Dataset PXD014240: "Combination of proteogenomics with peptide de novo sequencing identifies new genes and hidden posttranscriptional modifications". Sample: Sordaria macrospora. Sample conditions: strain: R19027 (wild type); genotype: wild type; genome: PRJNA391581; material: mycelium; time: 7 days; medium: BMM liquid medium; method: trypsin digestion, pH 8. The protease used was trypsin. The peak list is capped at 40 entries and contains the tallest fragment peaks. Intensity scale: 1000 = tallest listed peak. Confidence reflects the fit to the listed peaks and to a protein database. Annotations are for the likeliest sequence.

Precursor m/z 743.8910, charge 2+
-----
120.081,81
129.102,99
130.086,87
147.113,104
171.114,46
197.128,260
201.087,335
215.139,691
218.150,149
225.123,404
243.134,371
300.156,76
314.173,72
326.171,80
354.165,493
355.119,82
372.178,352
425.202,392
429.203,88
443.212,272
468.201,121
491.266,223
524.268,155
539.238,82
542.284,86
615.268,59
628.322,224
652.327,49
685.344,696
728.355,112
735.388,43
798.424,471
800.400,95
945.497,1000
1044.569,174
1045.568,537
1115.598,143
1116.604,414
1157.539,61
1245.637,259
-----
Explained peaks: 147.11 -> y1, 218.15 -> y2, 491.27 -> y4, 628.32 -> y5, 685.34 -> y6, 798.42 -> y7, 945.50 -> y8, 1044.57 -> y9, 1115.60 -> y10, 243.13 -> b2, 372.18 -> b3, 443.21 -> b4, 542.28 -> b5, 129.10 -> y1-H2O, 130.09 -> y1-NH3, 225.12 -> b2-H2O, 354.17 -> b3-H2O, 425.20 -> b4-H2O, 524.27 -> b5-H2O, 215.14 -> a2, 735.39 -> parent-NH3 2+, 171.11 -> internal AV, 201.09 -> internal EA, 300.16 -> internal EAV, 314.17 -> internal LEA, 355.12 -> internal GHC[+57.0215], 468.20 -> internal LGHC[+57.0215], 120.08 -> imm. F
Putative peptide: ELEAVFLGHC[+57.0215]IAK
Match probability: 99%
Runners-up: none
Modified residues: carbamidomethylation on C10
Formula: C67H107N17O19S
Calculated mass: 1485.7650 Da
Precursor error: +1.7 ppm
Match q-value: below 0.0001
Protein: Xaa-Pro aminopeptidase (SMACR_04549, A0A8S8ZHE1)
Organism: Sordaria macrospora
Measured neutral mass: 1485.767 Da
Stretches of unproven order: E1-L2, C10-I11